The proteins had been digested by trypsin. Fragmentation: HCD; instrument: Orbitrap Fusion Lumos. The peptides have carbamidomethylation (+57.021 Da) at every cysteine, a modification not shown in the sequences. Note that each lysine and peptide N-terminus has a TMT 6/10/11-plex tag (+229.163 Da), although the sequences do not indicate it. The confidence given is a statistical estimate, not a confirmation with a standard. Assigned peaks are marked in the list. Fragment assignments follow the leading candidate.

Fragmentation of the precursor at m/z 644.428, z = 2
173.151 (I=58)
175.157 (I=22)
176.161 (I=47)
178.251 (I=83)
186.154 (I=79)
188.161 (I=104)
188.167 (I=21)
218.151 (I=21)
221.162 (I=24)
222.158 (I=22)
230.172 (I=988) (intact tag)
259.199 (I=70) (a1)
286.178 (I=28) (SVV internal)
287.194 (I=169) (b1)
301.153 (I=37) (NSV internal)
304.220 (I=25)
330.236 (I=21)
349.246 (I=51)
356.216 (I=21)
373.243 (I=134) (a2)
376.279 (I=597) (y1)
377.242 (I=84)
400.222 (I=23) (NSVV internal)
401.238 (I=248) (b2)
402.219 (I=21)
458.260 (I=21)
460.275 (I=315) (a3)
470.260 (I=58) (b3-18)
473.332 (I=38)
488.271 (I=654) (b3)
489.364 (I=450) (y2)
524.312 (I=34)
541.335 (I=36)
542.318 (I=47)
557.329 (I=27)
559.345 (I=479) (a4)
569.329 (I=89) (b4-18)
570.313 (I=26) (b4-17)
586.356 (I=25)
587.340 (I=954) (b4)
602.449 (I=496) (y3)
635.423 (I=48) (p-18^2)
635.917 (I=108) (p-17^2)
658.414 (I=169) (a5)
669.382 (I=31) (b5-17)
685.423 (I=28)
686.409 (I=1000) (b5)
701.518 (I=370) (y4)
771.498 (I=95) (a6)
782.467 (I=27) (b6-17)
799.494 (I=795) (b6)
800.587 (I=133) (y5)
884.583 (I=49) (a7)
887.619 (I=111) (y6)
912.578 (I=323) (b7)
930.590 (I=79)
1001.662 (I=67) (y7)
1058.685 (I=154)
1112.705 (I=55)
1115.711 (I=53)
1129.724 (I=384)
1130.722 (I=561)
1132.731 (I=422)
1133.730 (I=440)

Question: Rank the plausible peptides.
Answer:
1. GNSVVLLK (very strong)

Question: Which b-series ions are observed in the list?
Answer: b1, b2, b3, b4, b5, b6 and b7.

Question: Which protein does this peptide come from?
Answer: Putative anti-sigma regulatory factor, serine/threonine protein kinase (Dhaf_4432, B8FVN5), residues 139 to 146.

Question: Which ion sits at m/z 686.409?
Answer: At m/z 686.409: b5, corresponding to the first 5 residues (GNSVV), charge 1+.